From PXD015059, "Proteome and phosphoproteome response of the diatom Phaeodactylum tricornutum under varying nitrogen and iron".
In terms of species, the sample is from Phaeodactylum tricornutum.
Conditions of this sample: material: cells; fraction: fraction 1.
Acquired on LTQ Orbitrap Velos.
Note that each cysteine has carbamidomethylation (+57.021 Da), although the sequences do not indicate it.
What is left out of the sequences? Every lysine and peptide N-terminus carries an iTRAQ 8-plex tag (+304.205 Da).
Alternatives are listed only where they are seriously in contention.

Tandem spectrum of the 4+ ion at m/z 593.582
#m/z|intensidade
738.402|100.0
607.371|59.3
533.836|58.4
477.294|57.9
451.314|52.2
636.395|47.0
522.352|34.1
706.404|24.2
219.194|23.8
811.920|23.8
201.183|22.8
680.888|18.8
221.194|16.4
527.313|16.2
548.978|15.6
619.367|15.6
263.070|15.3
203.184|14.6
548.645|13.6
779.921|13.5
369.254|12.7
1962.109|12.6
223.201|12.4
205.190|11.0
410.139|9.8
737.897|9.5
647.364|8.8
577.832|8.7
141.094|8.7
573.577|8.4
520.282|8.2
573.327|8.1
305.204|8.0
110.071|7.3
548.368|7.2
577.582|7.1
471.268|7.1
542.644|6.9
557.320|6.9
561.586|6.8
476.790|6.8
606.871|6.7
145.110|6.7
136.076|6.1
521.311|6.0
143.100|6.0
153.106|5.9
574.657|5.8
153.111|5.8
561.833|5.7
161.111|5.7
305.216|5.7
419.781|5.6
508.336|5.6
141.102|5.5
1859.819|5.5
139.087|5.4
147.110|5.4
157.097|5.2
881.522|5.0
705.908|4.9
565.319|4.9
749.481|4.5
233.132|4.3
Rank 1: KTDIFM[Oxidation]DM[Oxidation]INAK (confident)
Modifications: oxidation on M6 and oxidation on M8
Elemental formula: C83[13C]21H175N24[15N]3O30S2
Calculated mass: 2370.3055 Da
Bond coverage: 11 of 11
Fragment matches: 263.070 -> int. M[Oxidation]D; 305.216 -> whole tag; 369.254 -> b(1)^2; 410.139 -> int. FM[Oxidation]D; 419.781 -> b(2)^2; 451.314 -> y(1); 477.294 -> b(3)^2; 522.352 -> y(2); 533.836 -> b(4)^2; 577.582 -> precursor-CH4SO^4; 577.832 -> precursor-CH4SO^4 iso1; 607.371 -> b(5)^2; 619.367 -> y(3)-NH3; 636.395 -> y(3); 680.888 -> b(6)^2; 738.402 -> b(7)^2; 749.481 -> y(4); 811.920 -> b(8)^2